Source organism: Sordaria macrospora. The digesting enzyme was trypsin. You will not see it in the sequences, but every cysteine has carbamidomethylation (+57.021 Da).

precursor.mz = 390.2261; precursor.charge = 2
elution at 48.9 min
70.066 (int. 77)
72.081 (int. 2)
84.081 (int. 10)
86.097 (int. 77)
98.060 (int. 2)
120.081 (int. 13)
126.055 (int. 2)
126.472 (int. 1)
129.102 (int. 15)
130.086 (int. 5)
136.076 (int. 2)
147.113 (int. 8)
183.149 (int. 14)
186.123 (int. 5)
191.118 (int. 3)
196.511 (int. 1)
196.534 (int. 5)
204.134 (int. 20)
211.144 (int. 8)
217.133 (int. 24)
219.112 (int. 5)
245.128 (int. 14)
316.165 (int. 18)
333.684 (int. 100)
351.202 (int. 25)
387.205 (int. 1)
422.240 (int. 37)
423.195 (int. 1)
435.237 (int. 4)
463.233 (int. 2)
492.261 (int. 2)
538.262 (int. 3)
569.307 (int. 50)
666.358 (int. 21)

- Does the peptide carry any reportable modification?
  None to report.

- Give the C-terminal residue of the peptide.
  Lysine [K].

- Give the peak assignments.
  imm P 70.066; imm K-NH3 84.081; imm L/I 86.097; imm F 120.081; y1-H2O 129.102; y1-NH3 130.086; y1 147.113; a2 183.149; y2-H2O 186.123; FA-CO internal 191.118; y2 204.134; b2 211.144; PF-CO internal 217.133; FA internal 219.112; PF internal 245.128; PFA internal 316.165; y6++ 333.684; y3 351.202; y4 422.240; PFAF internal 463.233; y5 569.307; y6 666.358

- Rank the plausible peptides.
  LPFAFGK (firm, 99%)

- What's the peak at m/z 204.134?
  m/z 204.134 is due to y2, that is, the last 2 residues (GK), charge 1+.

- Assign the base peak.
  At m/z 333.684: y6++, corresponding to the last 6 residues (PFAFGK), charge 2+.